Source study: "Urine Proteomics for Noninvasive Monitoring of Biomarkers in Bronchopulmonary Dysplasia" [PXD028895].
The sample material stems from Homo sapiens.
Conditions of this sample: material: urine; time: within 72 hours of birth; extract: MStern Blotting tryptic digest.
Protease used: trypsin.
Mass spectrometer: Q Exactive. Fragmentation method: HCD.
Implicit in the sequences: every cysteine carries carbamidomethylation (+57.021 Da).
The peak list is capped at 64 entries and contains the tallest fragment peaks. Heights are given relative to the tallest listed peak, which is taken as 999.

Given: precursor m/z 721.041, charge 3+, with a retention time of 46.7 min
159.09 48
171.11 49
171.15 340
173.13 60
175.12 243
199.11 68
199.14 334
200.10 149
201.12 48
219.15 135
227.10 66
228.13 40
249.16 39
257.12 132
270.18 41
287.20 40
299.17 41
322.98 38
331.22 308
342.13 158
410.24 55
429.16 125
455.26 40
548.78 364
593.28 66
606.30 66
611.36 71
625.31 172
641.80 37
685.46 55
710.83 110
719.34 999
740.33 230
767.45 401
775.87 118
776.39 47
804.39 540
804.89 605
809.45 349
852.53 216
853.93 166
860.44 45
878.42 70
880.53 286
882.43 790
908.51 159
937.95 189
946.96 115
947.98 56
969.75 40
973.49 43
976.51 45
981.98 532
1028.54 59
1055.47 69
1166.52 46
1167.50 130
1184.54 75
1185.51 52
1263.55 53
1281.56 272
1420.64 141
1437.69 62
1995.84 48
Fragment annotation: no assignments
Candidate: unknown
Observed mass: 2160.101 Da